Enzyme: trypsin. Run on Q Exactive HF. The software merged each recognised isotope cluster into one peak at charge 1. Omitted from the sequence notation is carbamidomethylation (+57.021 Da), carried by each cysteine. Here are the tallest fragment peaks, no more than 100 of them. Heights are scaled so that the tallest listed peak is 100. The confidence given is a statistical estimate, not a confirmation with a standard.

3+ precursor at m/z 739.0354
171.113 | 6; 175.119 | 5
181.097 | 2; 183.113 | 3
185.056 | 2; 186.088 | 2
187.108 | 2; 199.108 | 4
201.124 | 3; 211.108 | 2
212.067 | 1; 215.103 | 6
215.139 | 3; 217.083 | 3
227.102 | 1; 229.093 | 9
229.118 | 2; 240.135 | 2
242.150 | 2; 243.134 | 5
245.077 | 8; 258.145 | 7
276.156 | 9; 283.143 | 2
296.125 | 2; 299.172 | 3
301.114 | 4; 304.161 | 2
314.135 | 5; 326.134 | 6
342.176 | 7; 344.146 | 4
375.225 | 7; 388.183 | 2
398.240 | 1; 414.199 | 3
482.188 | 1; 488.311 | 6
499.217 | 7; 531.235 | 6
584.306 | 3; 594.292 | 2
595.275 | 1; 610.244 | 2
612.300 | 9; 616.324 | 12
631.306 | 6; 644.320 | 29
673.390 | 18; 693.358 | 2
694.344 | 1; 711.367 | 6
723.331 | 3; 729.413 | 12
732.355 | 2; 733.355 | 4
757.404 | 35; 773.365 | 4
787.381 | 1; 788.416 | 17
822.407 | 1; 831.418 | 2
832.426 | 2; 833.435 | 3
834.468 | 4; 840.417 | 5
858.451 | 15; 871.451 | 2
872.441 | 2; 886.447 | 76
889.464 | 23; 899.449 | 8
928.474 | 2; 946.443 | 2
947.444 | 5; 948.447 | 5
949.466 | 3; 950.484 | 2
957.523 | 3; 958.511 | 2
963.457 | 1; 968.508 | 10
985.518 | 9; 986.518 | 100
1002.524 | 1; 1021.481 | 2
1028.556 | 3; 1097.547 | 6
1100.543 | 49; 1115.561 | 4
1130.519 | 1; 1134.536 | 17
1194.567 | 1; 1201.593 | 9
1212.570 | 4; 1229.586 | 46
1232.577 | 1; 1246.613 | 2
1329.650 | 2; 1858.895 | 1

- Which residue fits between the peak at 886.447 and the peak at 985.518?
  Subtraction gives 99.071, which matches the residue mass of valine (V) (99.068).

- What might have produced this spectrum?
  1. VRDCLLEVDEPTDGQLVEK (prob. 99%)

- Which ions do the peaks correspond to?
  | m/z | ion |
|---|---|
| 986.52 | y(9) |
| 886.45 | b(7) |
| 1100.54 | b(9) |
| 1229.59 | b(10) |
| 757.40 | b(6) |
| 644.32 | b(5) |
| 889.46 | y(8) |
| 673.39 | y(6) |
| 788.42 | y(7) |
| 858.45 | a(7) |
| 729.41 | a(6) |
| 616.32 | a(5) |
| 968.51 | y(9)-H2O |
| 1201.59 | a(10) |
| 276.16 | y(2) |
| 985.52 | b(8) |
| 612.30 | PTDGQL internal |
| 245.08 | DE internal |
| 499.22 | PTDGQ internal |
| 375.23 | y(3) |
| 258.15 | y(2)-H2O |
| 215.10 | VD internal |
| 488.31 | y(4) |
| 531.24 | b(4) |
| 326.13 | EVD-H2O internal |
| 171.11 | PT-CO internal |
| 1097.55 | y(10)-H2O |
| 243.13 | LE internal |
| 314.14 | PTD internal |
| 733.36 | parent-NH3^3+ |
| 1212.57 | b(10)-NH3 |
| 199.11 | PT internal |
| 1115.56 | y(10) |
| 344.15 | EVD internal |
| 301.11 | DGQ internal |
| 957.52 | a(8) |
| 414.20 | DGQL internal |
| 201.12 | EV-CO internal |
| 217.08 | TD internal |
| 215.14 | LE-CO internal |
| 299.17 | GQL internal |
| 211.11 | EV-H2O internal |
| 871.45 | y(8)-H2O |
| 296.13 | PTD-H2O internal |
| 229.12 | EV internal |
| 186.09 | GQ internal |
| 187.11 | VD-CO internal |
| 1329.65 | y(12) |
| 872.44 | y(8)-NH3 |
| 242.15 | QL internal |
| 181.10 | PT-H2O internal |
| 227.10 | EP internal |
| 398.24 | GQLV internal |

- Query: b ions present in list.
  b4, b5, b6, b7, b8, b9 and b10.

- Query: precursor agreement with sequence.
  The computed m/z is 739.0352; the error is therefore +0.3 ppm.

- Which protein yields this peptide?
  Polyketide cyclase / dehydrase and lipid transport (SRIMR7_07185, A0ABY3YVW3), residues 65 to 83.